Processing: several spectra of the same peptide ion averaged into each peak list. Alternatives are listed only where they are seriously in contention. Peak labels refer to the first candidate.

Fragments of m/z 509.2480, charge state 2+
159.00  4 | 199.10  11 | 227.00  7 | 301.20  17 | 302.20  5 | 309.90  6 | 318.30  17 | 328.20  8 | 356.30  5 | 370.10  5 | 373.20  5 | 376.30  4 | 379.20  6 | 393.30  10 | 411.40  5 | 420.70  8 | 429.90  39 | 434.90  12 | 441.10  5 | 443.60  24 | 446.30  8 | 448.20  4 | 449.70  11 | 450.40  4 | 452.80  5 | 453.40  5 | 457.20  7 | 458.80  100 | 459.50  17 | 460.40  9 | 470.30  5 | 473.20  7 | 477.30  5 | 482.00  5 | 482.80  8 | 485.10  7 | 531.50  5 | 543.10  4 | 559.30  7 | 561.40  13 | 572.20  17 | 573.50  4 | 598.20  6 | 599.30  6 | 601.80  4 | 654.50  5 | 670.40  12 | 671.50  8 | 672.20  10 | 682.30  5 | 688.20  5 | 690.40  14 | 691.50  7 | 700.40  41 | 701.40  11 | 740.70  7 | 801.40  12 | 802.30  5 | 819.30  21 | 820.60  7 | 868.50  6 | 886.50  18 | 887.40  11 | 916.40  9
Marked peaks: 318.30 [y2 +WL] | 446.30 [y3 +K] | 561.40 [y4 +D] | 690.40 [y5 +E] | 819.30 [y6 +E] | 916.40 [y7 +P] | 458.80 [y7^2] | 199.10 [b2 +TP] | 328.20 [b3 +E] | 457.20 [b4 +E] | 572.20 [b5 +D] | 700.40 [b6 +K] | 886.50 [b7 +W] | 801.40 [y6-H2O] | 682.30 [b6-H2O] | 868.50 [b7-H2O] | 159.00 [immonium W] | 691.50 [y5 M+1] | 701.40 [b6 M+1] | 802.30 [y6-H2O M+1] | 887.40 [b7 M+1]
Best hit: TPEEDKWL (prob. 99%)
Molecular formula: C46H68N10O16
Calculated mass: 1016.4815 Da
Intensity explained: 50%
Bond coverage: 7 of 7
Protein: Cytochrome b-c1 complex subunit 10 (qcr10, Q9P7E0)
Protein positions: 72-79
Organism: Schizosaccharomyces pombe
Residues the ladder does not order: none

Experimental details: The biological source of the sample is Schizosaccharomyces pombe. Spectra were acquired by CID fragmentation. MS2 resolution: low (0.5 m/z tolerance).